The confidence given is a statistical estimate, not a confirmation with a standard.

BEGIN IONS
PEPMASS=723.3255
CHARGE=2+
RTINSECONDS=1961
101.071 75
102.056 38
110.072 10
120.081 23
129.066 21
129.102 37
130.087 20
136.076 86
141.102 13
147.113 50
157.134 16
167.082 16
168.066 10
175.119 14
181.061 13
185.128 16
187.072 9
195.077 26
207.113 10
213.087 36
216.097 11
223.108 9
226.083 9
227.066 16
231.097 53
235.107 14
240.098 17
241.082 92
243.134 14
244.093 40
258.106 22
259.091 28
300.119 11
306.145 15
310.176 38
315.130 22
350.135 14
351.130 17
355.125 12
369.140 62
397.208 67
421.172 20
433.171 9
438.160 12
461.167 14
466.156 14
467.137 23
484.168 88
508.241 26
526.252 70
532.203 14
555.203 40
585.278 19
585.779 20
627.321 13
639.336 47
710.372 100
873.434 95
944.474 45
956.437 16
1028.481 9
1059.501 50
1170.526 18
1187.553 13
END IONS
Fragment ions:
| m/z | ion |
|---|---|
| 147.113 | y1 +K |
| 310.176 | y2 +Y |
| 397.208 | y3 +S |
| 526.252 | y4 +E |
| 639.336 | y5 +I |
| 710.372 | y6 +A |
| 873.434 | y7 +Y |
| 944.474 | y8 +A |
| 1059.501 | y9 +D |
| 1187.553 | y10 +Q |
| 259.091 | b2 +EE |
| 129.102 | y1-H2O |
| 130.087 | y1-NH3 |
| 508.241 | y4-H2O |
| 1170.526 | y10-NH3 |
| 585.278 | y10-H2O^2 |
| 241.082 | b2-H2O |
| 369.140 | b3-H2O |
| 484.168 | b4-H2O |
| 555.203 | b5-H2O |
| 102.056 | a1 |
| 231.097 | a2 |
| 157.134 | int. AI-CO |
| 185.128 | int. AI |
| 187.072 | int. DA |
| 207.113 | int. AY-CO |
| 216.097 | int. QD-CO |
| 235.107 | int. AY |
| 240.098 | int. EQ-H2O |
| 243.134 | int. IE |
| 244.093 | int. QD |
| 258.106 | int. EQ |
| 306.145 | int. AYA |
| 315.130 | int. QDA |
| 350.135 | int. DAY |
| 421.172 | int. DAYA |
| 101.071 | imm. Q |
| 136.076 | imm. Y |
| 585.779 | y10-H2O^2 13C |
Best hit: EEQDAYAIESYK
Confidence in the match: 0.99
PTMs: none
Calculated mass: 1444.6358 Da
Precursor mass error: +0.4 ppm
Explained intensity: 80%
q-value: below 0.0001
Neutral mass: 1444.636 Da
Order not fixed by the main ion series: none

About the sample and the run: Digestion enzyme: trypsin. The spectra were recorded with HCD fragmentation.